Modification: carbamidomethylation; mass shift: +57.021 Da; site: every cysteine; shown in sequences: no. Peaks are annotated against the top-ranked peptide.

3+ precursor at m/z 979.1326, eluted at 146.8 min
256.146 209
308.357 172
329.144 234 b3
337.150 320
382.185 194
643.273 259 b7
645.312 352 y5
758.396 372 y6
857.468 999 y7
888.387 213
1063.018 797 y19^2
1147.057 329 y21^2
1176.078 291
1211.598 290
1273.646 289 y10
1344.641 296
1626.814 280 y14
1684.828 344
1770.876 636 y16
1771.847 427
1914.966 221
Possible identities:
#1 AQEADAGPAPWASGPNAACE(me)LVLTTMHR [toss-up]
Observed mass: 2934.376 Da

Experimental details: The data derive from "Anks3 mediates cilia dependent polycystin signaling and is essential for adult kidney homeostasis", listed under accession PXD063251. Organism: Mus musculus. Sample details: strain: Pkd1 flox/flox; Pax8rtTA; TetOCre; material: primary kidney cell culture; extract: anti-Anks3 immunoprecipitate, 75 kDa gel band. enzyme=trypsin. The data come from Q Exactive Plus.